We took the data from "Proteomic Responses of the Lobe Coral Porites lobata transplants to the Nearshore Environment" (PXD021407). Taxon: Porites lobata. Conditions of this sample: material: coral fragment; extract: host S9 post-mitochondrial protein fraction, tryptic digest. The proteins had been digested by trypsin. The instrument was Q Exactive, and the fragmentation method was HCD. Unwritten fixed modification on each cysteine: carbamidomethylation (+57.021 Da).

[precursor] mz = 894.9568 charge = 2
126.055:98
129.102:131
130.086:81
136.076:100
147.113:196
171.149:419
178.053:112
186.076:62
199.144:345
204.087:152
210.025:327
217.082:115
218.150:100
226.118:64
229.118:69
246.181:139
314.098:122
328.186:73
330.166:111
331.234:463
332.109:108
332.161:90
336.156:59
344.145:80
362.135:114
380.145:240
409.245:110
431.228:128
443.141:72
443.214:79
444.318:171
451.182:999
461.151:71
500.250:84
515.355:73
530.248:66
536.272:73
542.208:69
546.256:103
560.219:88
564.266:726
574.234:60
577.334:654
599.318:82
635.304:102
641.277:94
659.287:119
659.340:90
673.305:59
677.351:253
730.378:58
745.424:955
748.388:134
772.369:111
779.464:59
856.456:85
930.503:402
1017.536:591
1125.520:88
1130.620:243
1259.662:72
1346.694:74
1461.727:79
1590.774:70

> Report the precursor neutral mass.
Evaluating 2 × (m/z − 1.00728) gives 1787.899 Da.

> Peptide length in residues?
It has 17 residues.

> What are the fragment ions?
{"745.424": "y7", "577.334": "y5", "1017.536": "y10", "171.149": "a2", "930.503": "y9", "199.144": "b2", "1130.620": "y11", "147.113": "y1", "246.181": "y2", "129.102": "y1-H2O", "431.228": "internal-PAYV", "314.098": "internal-EDS-H2O", "659.287": "b6", "217.082": "internal-SE", "330.166": "internal-SEL", "772.369": "b7", "409.245": "y3", "332.109": "internal-EDS", "136.076": "imm(Y)", "641.277": "b6-H2O", "332.161": "internal-PAY", "856.456": "y8-NH3", "500.250": "internal-PAPAY", "599.318": "internal-PAPAYV", "130.086": "y1-NH3", "344.145": "internal-VED", "1461.727": "y14", "443.214": "b4", "1346.694": "y13", "328.186": "b3", "1259.662": "y12", "461.151": "internal-EDSE", "1590.774": "y15", "229.118": "internal-VE", "530.248": "b5", "226.118": "internal-QP"}

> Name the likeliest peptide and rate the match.
1) VVEDSELSGQPAPAYVK, probability 99%

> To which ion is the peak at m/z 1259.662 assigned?
Assignment for m/z 1259.662: y12, i.e. the last 12 residues (ELSGQPAPAYVK), charge 1+.

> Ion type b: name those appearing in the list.
b2, b3, b4, b5, b6 and b7.

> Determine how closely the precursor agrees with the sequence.
Calculation gives m/z 894.9543, hence an error of +2.7 ppm.